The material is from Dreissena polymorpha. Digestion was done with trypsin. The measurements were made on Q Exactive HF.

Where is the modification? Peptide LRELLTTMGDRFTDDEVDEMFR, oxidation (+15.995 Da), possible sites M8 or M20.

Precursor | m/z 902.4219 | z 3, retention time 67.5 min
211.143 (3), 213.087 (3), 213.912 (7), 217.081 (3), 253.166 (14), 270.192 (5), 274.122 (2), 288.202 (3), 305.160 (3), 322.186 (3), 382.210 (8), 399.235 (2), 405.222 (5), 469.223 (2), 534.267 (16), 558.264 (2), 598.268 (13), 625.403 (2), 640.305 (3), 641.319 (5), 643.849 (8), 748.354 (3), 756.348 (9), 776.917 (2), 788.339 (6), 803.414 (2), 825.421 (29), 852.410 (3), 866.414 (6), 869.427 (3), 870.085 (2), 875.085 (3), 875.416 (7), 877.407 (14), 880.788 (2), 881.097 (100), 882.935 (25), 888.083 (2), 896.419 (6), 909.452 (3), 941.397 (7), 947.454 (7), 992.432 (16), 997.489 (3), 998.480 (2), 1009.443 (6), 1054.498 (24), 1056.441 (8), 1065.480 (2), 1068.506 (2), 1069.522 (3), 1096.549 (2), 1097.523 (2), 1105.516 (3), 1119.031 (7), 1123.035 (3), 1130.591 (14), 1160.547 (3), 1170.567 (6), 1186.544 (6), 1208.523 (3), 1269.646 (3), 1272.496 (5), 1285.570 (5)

Localization to M20 is in line with b14++ at 825.421, b15++ at 882.935 and b18++ at 1054.498; localization to M8 is not. The position is M20, as in LRELLTTMGDRFTDDEVDEM(ox)FR.

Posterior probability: 99%
Annotation: internal TD at 217.081; b2-NH3+ at 253.166; b2+ at 270.192; y2-NH3+ at 305.160; y2+ at 322.186; b3-NH3+ at 382.210; b3+ at 399.235; y3-CH4SO+ at 405.222; y3+ at 469.223; y4-CH4SO+ at 534.267; y4+ at 598.268; b5+ at 625.403; b11++ at 643.849; y12++ at 788.339; b14++ at 825.421; y7-CH4SO+ at 877.407; b15++ at 882.935; precursor-H2O+++ at 896.419; y7+ at 941.397; b16++ at 947.454; y8-CH4SO+ at 992.432; b18++ at 1054.498; y8+ at 1056.441; b19++ at 1119.031; b10+ at 1130.591; b11-NH3+ at 1269.646; y10+ at 1272.496